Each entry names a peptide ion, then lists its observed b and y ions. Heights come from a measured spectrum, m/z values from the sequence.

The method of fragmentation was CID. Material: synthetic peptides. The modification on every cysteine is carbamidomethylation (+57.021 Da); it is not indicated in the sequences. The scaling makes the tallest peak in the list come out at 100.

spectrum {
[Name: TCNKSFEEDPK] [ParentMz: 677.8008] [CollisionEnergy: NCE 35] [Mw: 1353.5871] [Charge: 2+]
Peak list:
244.166(31) <y2>
262.086(3) <b2>
296.131(1) <b5²⁺>
359.193(1) <y3>
369.666(1) <b6²⁺>
376.129(1) <b3>
426.193(1) <y7²⁺>
434.187(1) <b7²⁺>
488.235(4) <y4>
490.240(1) <y8²⁺>
498.708(1) <b8²⁺>
504.223(2) <b4>
547.262(2) <y9²⁺>
556.222(1) <b9²⁺>
591.255(2) <b5>
604.748(1) <b10²⁺>
617.278(2) <y5>
627.277(2) <y10²⁺>
738.324(1) <b6>
764.346(3) <y6>
851.378(13) <y7>
867.367(5) <b7>
979.473(3) <y8>
996.409(4) <b8>
1093.516(8) <y9>
1111.436(100) <b9>
1208.489(1) <b10>
}

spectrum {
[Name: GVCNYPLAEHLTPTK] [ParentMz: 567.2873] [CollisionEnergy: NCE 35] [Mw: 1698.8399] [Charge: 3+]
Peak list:
173.110(1) <y3²⁺>
280.176(1) <y5²⁺>
317.128(10) <b3>
345.213(2) <y3>
348.706(1) <y6²⁺>
413.227(3) <y7²⁺>
431.171(3) <b4>
446.261(29) <y4>
448.745(5) <y8²⁺>
505.287(2) <y9²⁺>
553.814(54) <y10²⁺>
559.345(9) <y5>
594.234(6) <b5>
627.800(2) <b11²⁺>
635.346(41) <y11²⁺>
691.287(1) <b6>
692.367(100) <y12²⁺>
696.404(2) <y6>
726.851(3) <b13²⁺>
777.375(3) <b14²⁺>
804.371(1) <b7>
825.446(1) <y7>
896.484(1) <y8>
1004.451(1) <b9>
1009.568(1) <y9>
1106.620(3) <y10>
1141.510(1) <b10>
1269.684(1) <y11>
}

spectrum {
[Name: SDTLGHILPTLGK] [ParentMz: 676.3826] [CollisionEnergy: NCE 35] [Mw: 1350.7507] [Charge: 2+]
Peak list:
203.066(1) <b2>
204.134(6) <y2>
304.114(10) <b3>
306.143(1) <b6²⁺>
317.218(10) <y3>
371.247(4) <y7²⁺>
417.198(2) <b4>
418.266(6) <y4>
419.227(1) <b8²⁺>
439.777(23) <y8²⁺>
467.753(1) <b9²⁺>
474.219(4) <b5>
515.319(100) <y5>
518.277(1) <b10²⁺>
524.829(18) <y10²⁺>
575.353(99) <y11²⁺>
603.330(1) <b12²⁺>
611.278(35) <b6>
628.403(71) <y6>
632.867(5) <y12²⁺>
724.362(57) <b7>
741.487(56) <y7>
837.446(88) <b8>
878.546(34) <y8>
934.499(3) <b9>
935.567(65) <y9>
1035.547(7) <b10>
1048.651(6) <y10>
1148.631(19) <b11>
1149.699(14) <y11>
1205.652(11) <b12>
1264.726(1) <y12>
}

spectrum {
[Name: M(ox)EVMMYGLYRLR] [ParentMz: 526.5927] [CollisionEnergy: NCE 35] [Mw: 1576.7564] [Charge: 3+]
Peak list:
175.119(2) <y1>
222.656(1) <y3²⁺>
277.085(9) <b2>
288.203(1) <y2>
304.187(2) <y4²⁺>
360.729(1) <y5²⁺>
376.154(14) <b3>
389.240(6) <y6²⁺>
470.772(25) <y7²⁺>
507.194(16) <b4>
536.292(24) <y8²⁺>
601.812(91) <y9²⁺>
607.367(1) <y4>
638.235(1) <b5>
651.346(100) <y10²⁺>
715.868(17) <y11²⁺>
720.452(5) <y5>
777.473(1) <y6>
801.298(1) <b6>
858.319(1) <b7>
940.536(1) <y7>
1071.577(1) <y8>
1134.467(1) <b9>
}

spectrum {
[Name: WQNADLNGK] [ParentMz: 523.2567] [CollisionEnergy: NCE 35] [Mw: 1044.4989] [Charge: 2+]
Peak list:
204.134(9) <y2>
216.134(1) <y4²⁺>
315.145(32) <b2>
318.177(6) <y3>
366.188(1) <y7²⁺>
429.188(4) <b3>
430.217(2) <y8²⁺>
431.261(10) <y4>
500.225(4) <b4>
546.288(7) <y5>
615.252(5) <b5>
617.325(12) <y6>
728.336(2) <b6>
731.368(100) <y7>
842.379(11) <b7>
859.427(6) <y8>
899.401(1) <b8>
}

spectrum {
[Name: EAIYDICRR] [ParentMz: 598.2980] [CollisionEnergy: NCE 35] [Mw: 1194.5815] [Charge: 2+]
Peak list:
175.119(10) <y1>
201.087(15) <b2>
302.671(100) <y4²⁺>
314.171(13) <b3>
331.220(3) <y2>
360.185(11) <y5²⁺>
441.716(17) <y6²⁺>
477.234(7) <b4>
491.251(7) <y3>
498.258(16) <y7²⁺>
511.242(4) <b8²⁺>
533.777(88) <y8²⁺>
592.261(3) <b5>
604.335(7) <y4>
705.345(1) <b6>
719.362(4) <y5>
865.376(41) <b7>
882.425(4) <y6>
995.509(1) <y7>
1021.477(21) <b8>
}

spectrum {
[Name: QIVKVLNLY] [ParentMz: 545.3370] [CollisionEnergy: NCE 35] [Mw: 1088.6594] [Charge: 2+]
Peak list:
182.081(83) <y1>
235.160(1) <b4²⁺>
242.150(22) <b2>
295.165(60) <y2>
341.218(18) <b3>
341.237(18) <b6²⁺>
375.231(28) <y6²⁺>
398.258(8) <b7²⁺>
409.208(100) <y3>
424.766(14) <y7²⁺>
454.800(74) <b8²⁺>
469.313(4) <b4>
481.308(1) <y8²⁺>
522.292(34) <y4>
568.382(27) <b5>
621.361(26) <y5>
681.466(27) <b6>
749.456(57) <y6>
795.509(23) <b7>
848.524(80) <y7>
908.593(29) <b8>
961.608(2) <y8>
}

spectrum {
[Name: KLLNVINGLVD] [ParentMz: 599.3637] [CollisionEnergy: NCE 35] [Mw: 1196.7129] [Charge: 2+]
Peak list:
233.113(11) <y2>
242.186(1) <b2>
341.237(1) <b6²⁺>
346.197(1) <y3>
355.270(3) <b3>
398.258(1) <b7²⁺>
403.219(3) <y4>
426.769(2) <b8²⁺>
469.313(10) <b4>
483.311(24) <b9²⁺>
517.262(9) <y5>
532.845(100) <b10²⁺>
568.382(26) <b5>
630.346(10) <y6>
681.466(15) <b6>
729.414(2) <y7>
795.509(6) <b7>
843.457(3) <y8>
852.530(5) <b8>
956.541(2) <y9>
965.614(58) <b9>
1064.683(2) <b10>
1069.625(1) <y10>
}

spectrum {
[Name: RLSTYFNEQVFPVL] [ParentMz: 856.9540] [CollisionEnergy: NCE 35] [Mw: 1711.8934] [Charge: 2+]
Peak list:
270.192(2) <b2>
328.223(38) <y3>
357.224(6) <b3>
458.272(2) <b4>
475.292(32) <y4>
506.248(2) <b8²⁺>
570.278(6) <b9²⁺>
574.360(3) <y5>
619.812(5) <b10²⁺>
621.336(8) <b5>
693.346(6) <b11²⁺>
702.419(7) <y6>
741.872(20) <b12²⁺>
768.404(16) <b6>
791.407(65) <b13²⁺>
882.447(4) <b7>
945.504(2) <y8>
1011.489(9) <b8>
1092.572(4) <y9>
1139.548(8) <b9>
1238.616(59) <b10>
1255.636(1) <y10>
1356.683(1) <y11>
1385.685(100) <b11>
1443.715(1) <y12>
}